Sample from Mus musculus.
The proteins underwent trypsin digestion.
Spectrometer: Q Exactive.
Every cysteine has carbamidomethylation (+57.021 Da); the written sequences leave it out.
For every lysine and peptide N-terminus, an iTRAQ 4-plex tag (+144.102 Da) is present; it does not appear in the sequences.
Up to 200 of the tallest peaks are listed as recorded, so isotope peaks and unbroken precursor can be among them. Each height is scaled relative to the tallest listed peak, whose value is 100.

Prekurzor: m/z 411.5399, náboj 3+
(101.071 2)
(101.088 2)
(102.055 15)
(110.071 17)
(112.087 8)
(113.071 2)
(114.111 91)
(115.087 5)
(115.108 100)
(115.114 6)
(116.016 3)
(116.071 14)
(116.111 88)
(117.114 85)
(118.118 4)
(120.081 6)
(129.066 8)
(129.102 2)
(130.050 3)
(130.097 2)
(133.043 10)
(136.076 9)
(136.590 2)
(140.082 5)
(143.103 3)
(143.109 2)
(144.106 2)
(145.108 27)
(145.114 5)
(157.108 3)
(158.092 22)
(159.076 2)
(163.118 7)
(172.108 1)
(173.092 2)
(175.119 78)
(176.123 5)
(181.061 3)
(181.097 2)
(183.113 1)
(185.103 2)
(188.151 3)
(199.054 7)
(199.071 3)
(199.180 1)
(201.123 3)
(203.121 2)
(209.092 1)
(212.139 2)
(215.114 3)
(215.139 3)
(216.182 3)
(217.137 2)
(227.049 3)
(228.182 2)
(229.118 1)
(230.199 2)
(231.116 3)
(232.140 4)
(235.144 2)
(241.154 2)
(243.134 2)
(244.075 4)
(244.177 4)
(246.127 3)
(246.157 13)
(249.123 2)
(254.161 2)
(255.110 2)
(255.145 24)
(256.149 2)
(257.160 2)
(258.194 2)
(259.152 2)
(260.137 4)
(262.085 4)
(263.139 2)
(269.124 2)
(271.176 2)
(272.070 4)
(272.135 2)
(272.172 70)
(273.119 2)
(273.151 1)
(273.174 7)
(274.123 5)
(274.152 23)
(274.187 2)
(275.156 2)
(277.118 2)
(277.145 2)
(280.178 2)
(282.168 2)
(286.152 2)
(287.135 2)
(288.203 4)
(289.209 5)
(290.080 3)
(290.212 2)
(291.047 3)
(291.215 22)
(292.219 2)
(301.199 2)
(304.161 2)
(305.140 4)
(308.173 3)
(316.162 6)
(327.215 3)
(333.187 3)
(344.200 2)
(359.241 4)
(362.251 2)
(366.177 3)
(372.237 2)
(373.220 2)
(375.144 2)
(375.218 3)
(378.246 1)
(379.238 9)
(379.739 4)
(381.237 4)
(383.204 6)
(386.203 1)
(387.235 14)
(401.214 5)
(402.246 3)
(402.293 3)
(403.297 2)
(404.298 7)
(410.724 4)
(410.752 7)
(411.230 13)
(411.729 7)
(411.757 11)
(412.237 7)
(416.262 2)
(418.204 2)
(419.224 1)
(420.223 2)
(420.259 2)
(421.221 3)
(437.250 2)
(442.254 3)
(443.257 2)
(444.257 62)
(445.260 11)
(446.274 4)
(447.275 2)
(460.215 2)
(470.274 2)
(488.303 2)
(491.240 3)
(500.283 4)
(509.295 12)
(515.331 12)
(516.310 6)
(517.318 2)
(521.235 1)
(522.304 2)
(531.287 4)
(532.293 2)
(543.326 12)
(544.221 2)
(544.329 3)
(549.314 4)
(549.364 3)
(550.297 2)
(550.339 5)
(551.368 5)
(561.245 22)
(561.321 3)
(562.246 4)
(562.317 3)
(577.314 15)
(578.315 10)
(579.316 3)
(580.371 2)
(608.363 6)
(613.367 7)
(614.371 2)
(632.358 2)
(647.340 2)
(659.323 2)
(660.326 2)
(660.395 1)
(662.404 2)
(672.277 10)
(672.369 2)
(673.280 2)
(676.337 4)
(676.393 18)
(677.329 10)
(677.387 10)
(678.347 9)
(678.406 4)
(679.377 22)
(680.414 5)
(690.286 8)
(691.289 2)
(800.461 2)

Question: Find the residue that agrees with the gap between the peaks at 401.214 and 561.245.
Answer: That is a gap of 160.031, so it matches cysteine (C) with carbamidomethylation (residue mass 160.031).

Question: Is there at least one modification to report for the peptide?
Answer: Modifications to report: none.

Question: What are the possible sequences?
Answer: ELGVECEPR 99%

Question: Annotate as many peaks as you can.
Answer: 115.108 (tag reporter); 114.111 (tag reporter); 116.111 (tag reporter); 117.114 (tag reporter); 175.119 (y1); 272.172 (y2); 444.257 (b3); 145.108 (tag ion); 255.145 (y2-NH3); 274.152 (b1); 158.092 (y1-NH3); 561.245 (y4); 102.055 (imm(E)); 387.235 (b2); 246.157 (a1); 543.326 (b4); 515.331 (a4); 445.260 (b3 M+1); 672.277 (y5-H2O); 133.043 (imm(C(cam))); 690.286 (y5); 112.087 (imm(R-NH3)); 273.174 (y2 M+1); 383.204 (y3-H2O); 115.114 (tag reporter); 176.123 (y1 M+1); 401.214 (y3); 359.241 (a2); 272.070 (int. EC-H2O); 118.118 (tag reporter M+1); 262.085 (int. EC-CO); 562.246 (y4 M+1); 290.080 (int. EC); 201.123 (int. VE-CO); 544.329 (b4 M+1); 157.108 (y1-H2O); 416.262 (a3); 673.280 (y5-H2O M+1); 672.369 (b5); 254.161 (y2-H2O); 256.149 (y2-NH3 M+1); 544.221 (y4-NH3); 275.156 (b1 M+1); 691.289 (y5 M+1); 136.590 (y2++); 229.118 (int. VE)

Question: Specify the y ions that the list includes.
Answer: y1, y2, y3, y4 and y5.